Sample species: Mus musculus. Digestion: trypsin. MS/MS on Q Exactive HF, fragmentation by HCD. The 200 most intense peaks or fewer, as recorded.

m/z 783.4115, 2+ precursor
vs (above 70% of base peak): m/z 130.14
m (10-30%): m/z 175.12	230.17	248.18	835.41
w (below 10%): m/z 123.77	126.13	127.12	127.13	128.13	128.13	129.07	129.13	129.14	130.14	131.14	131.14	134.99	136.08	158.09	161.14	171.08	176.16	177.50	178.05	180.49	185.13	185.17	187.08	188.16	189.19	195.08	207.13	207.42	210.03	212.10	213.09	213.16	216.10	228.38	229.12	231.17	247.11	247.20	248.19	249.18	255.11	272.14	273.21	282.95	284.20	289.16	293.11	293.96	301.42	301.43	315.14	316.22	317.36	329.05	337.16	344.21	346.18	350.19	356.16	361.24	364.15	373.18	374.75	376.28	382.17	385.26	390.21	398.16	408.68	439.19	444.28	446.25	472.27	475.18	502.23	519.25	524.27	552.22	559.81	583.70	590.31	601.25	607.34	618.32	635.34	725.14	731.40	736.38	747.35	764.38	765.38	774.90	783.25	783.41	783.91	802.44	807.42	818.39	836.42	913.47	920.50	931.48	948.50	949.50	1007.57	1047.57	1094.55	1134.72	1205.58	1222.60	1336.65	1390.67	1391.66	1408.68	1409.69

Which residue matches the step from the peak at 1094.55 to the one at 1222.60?
Gap: 128.05 | Match: glutamine (Q) | Residue mass: 128.06

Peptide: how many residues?
It contains 11 residues.

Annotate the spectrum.
126.13  reporter ion
127.12  reporter ion
127.13  reporter ion
128.13  reporter ion
128.13  reporter ion
129.13  reporter ion
129.14  reporter ion
130.14  reporter ion
130.14  reporter ion
131.14  reporter ion
131.14  reporter ion
136.08  immonium Y
158.09  y1-NH3+
175.12  y1+
185.13  internal AL
185.17  internal LV-CO
213.16  internal LV
216.10  internal TN
229.12  internal VE
230.17  cleaved tag
231.17  cleaved tag isotope
272.14  y2-NH3+
284.20  internal ALV
289.16  y2+
293.11  internal YE
316.22  a1+
344.21  b1+
364.15  internal YEA
373.18  y3-NH3+
390.21  y3+
444.28  a2+
472.27  b2+
502.23  y4-NH3+
519.25  y4+
607.34  a3+
618.32  y5+
635.34  b3+
731.40  y6+
736.38  a4+
747.35  b4-NH3+
764.38  b4+
765.38  b4+ isotope
774.90  prec-NH3++
783.41  prec++
783.91  prec++ isotope
802.44  y7+
807.42  a5+
818.39  b5-NH3+
835.41  b5+
836.42  b5+ isotope
913.47  y8-H2O+
920.50  a6+
931.48  y8+
948.50  b6+
949.50  b6+ isotope
1047.57  b7+
1094.55  y9+
1205.58  y10-NH3+
1222.60  y10+

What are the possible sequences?
#1 (tmt)-NQYEALVETNR (very high)

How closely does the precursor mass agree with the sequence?
Calculated m/z 783.4097 implies an error of +2.3 ppm.

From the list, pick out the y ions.
y1, y2, y3, y4, y5, y6, y7, y8, y9 and y10.

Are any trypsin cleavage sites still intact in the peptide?
No missed cleavages.